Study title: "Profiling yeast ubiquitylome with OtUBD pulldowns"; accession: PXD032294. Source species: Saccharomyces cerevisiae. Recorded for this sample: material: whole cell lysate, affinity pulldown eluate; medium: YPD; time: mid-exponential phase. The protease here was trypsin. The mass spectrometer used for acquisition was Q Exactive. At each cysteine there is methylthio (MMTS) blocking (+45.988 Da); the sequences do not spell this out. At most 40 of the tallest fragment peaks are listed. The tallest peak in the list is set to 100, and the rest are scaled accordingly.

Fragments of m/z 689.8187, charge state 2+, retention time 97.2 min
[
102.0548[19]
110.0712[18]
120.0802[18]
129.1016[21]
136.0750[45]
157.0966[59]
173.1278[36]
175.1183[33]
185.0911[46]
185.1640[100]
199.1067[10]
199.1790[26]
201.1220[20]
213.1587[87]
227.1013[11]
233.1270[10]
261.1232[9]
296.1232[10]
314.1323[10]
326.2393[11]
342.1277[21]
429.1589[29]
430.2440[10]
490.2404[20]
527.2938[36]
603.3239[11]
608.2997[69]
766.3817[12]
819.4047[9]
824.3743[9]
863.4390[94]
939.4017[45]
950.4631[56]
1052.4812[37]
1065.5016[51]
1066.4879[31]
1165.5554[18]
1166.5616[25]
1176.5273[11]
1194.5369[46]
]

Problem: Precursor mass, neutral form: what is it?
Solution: The value is 1377.623 Da, the product of (m/z − 1.00728) and 2.

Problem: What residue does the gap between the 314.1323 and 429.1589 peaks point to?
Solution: Spacing 115.0266 -> aspartate (D), residue mass 115.0269.

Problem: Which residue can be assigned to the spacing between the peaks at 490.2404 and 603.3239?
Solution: The difference is 113.0835, which corresponds to leucine or isoleucine (L/I), residue mass 113.0841.

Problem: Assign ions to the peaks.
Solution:
y1 +R 175.12
y3 +WE 490.24
y4 +L 603.32
y5 +Y 766.38
y6 +P 863.44
y7 +S 950.46
y8 +D 1065.50
y9 +E 1194.54
b2 +SP 185.09
b3 +E 314.13
b4 +D 429.16
y9-H2O 1176.53
b3-H2O 296.12
a2 157.10
int PE-CO 199.11
int PE 227.10
int PY-CO 233.13
int PY 261.12
int PED 342.13
imm(E) 102.05
imm(Y) 136.08

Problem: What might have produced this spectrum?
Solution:
#1 SPEDSPYLWER: 0.99